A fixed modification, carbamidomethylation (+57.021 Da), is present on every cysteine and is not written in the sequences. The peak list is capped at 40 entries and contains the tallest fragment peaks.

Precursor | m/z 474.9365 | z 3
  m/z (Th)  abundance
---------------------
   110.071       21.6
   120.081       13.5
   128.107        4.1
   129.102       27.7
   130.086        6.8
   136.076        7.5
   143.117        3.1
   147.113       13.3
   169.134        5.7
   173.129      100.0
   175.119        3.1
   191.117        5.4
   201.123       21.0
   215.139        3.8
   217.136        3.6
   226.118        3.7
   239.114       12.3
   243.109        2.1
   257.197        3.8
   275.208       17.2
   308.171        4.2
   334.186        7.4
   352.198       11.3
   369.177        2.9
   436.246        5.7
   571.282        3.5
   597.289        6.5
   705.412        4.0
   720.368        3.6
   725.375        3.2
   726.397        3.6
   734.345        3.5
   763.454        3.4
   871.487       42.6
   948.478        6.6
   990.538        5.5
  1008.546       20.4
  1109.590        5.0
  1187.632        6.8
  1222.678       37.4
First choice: SLLTHPEAAIDKK, high
Modifications: none
Elemental formula: C63H107N17O20
Intensity explained: 80%
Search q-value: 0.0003
From protein: NADH dehydrogenase [ubiquinone] 1 alpha subcomplex subunit 4 (NEMVEDRAFT_v1g197216, A7RHJ0)
Position in protein: 33-45
Organism: Nematostella vectensis
Precursor neutral mass: 1421.788 Da
Labelled peaks: 110.071 immonium H | 129.102 y1-H2O+ | 130.086 y1-NH3+ | 147.113 y1+ | 173.129 a2+ | 201.123 b2+ | 215.139 int LT | 239.114 int TH | 257.197 y2-H2O+ | 275.208 y2+ | 334.186 int LTH-H2O | 352.198 int LTH | 369.177 int PEAA | 436.246 y8++ | 597.289 int PEAAID | 871.487 y8+ | 990.538 y9-H2O+ | 1008.546 y9+ | 1109.590 y10+ | 1222.678 y11+

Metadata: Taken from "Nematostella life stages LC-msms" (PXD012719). The sample is from Nematostella vectensis. The sample was digested using trypsin. Measured on Q Exactive. Note that fragments of known charge are reported as if singly charged.